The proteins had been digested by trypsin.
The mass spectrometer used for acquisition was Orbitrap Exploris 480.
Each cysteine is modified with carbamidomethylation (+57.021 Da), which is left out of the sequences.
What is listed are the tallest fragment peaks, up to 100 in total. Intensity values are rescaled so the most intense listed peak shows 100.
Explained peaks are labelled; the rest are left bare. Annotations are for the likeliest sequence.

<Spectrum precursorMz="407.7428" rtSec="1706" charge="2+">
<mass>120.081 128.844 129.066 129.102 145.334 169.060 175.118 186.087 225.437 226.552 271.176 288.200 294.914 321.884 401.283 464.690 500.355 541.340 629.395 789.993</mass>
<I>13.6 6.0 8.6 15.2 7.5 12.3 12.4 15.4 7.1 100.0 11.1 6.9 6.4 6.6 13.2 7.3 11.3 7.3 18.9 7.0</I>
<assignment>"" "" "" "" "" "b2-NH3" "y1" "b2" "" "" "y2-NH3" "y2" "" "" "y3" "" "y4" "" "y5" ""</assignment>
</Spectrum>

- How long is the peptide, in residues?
  The peptide is 7 residues long.

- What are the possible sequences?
  GQEVLIR (very strong, 99%)

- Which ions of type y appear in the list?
  y1, y2, y3, y4 and y5.

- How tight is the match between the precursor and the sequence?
  Calculation gives m/z 407.7427, hence an error of +0.2 ppm.